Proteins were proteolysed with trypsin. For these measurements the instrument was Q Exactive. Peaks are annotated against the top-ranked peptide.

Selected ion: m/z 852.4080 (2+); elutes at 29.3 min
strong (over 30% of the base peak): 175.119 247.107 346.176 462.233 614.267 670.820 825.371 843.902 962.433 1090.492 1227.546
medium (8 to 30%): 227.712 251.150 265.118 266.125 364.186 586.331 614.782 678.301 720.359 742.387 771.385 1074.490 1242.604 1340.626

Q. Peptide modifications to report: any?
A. No, there is none to report.

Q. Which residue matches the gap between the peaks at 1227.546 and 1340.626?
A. The observed gap, 113.080, agrees with the residue mass of leucine or isoleucine (L/I), 113.084.

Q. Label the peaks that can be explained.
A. 175.119 y1 +R | 462.233 y4 +TAD | 678.301 y6 +TD | 825.371 y7 +F | 962.433 y8 +H | 1090.492 y9 +Q | 1227.546 y10 +H | 1340.626 y11 +L | 670.820 y11^2+ | 720.359 y12^2+ +V | 265.118 b2 +YT | 364.186 b3 +V | 742.387 b6 +LHQ | 1242.604 b10 | 247.107 b2-18 | 346.176 b3-18 | 843.902 precursor-17^2+ | 251.150 internal LH | 266.125 internal HQ

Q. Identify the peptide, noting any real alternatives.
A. YTVLHQHFTDTADR
Confidence: firm